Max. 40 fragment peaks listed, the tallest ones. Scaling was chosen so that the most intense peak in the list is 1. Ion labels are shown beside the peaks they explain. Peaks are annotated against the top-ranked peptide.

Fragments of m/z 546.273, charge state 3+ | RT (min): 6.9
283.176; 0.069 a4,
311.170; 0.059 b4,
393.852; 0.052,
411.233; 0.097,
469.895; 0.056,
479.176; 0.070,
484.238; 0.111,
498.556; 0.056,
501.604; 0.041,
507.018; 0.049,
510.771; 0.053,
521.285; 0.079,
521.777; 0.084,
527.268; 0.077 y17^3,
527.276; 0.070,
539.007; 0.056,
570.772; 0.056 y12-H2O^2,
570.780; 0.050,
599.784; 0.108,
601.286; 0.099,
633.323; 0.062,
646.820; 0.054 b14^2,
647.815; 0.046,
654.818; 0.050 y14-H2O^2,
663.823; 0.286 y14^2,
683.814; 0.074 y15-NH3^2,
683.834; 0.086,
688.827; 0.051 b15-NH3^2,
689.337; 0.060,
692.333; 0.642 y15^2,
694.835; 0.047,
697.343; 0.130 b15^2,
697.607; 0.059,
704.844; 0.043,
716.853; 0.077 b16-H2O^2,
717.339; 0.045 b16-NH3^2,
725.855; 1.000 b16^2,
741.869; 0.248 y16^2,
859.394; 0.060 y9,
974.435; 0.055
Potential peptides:
  GPVGPAGKNGDRGETGPA [very likely, 90%]
Mods: none | Formula: C67H109N23O25 | Bonds covered: 8 of 17 | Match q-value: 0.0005 | Protein match: Collagen alpha-1(I) chain (Col1a1, P11087) | Residues whose order the peaks leave open: P5-N9, G10-E14, P17-A18

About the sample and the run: Source species: Mus musculus. Recorded for this sample: material: plasma; extract: endogenous peptide extract. Was there a digestion step? No, the peptides were measured without protease treatment. The data come from timsTOF HT.